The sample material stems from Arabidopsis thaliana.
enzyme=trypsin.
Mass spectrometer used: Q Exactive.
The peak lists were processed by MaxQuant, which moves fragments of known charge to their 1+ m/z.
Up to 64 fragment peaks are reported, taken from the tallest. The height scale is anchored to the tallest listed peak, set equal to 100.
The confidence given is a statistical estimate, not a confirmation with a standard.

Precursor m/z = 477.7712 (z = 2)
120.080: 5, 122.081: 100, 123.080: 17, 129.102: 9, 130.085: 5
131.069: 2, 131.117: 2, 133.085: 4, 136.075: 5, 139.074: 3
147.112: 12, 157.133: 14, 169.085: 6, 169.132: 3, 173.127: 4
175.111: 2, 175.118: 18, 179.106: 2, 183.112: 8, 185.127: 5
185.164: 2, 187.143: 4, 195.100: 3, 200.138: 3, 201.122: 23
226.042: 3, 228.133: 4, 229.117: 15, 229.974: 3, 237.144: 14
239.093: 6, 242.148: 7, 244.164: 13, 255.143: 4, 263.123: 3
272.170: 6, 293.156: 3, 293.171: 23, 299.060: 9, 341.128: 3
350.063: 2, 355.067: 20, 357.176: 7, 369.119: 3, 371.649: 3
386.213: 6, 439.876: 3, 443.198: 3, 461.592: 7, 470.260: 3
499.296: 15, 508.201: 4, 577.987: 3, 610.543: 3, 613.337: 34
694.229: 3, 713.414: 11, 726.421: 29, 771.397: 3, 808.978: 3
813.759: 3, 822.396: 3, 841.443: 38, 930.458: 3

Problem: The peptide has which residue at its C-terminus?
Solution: The residue is arginine (R).

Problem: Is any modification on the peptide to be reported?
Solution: The answer is no.

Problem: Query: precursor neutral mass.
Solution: 953.528 Da, the result of (m/z minus 1.00728) times 2.

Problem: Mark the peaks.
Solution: y1 (175.118), y2 (272.170), y3 (386.213), y4 (499.296), y5 (613.337), y6 (726.421), y7 (841.443), b2 (229.117), y2-NH3 (255.143), a2 (201.122)

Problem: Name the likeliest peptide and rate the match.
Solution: IDININPR (99%)